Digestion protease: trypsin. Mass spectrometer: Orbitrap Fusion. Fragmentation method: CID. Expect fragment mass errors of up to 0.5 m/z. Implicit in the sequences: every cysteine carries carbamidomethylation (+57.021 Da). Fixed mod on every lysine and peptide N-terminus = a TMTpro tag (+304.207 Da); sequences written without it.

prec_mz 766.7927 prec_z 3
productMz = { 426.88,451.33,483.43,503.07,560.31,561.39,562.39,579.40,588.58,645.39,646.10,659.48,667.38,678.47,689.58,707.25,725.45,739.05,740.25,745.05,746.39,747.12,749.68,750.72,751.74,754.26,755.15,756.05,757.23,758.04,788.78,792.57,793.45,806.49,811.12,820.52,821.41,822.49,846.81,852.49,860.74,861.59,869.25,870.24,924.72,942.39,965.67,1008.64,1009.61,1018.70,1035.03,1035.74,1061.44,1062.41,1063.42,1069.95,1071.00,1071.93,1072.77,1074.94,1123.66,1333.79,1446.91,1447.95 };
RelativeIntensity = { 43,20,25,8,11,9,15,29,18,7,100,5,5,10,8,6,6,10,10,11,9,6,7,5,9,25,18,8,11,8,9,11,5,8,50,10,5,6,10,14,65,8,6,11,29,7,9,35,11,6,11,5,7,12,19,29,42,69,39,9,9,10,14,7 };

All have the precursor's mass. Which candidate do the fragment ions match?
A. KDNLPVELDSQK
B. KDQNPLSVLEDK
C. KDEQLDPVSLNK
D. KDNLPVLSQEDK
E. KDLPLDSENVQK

Final answer: E, KDLPLDSENVQK.

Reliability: 99%
Marked peaks: b6²⁺ = 646.10 | b10²⁺ = 860.74 | b9²⁺ = 811.12 | b2²⁺ = 426.88 | y6 = 1008.64 | b11²⁺ = 924.72 | y2 = 579.40 | b3²⁺ = 483.43 | b8²⁺ = 754.26 | y1 = 451.33 | b5²⁺ = 588.58 | y7²⁺ or y2-NH3 = 562.39 | b2 = 852.49 | y10 = 1446.91 | b8-H2O²⁺ = 745.05 | y4 = 792.57 | y6+i = 1009.61 | y3 = 678.47 | y9 = 1333.79 | b3 = 965.67 | y7 = 1123.66 | b7²⁺ = 689.58 | y10+i = 1447.95 | y4+i = 793.45 | y9²⁺ = 667.38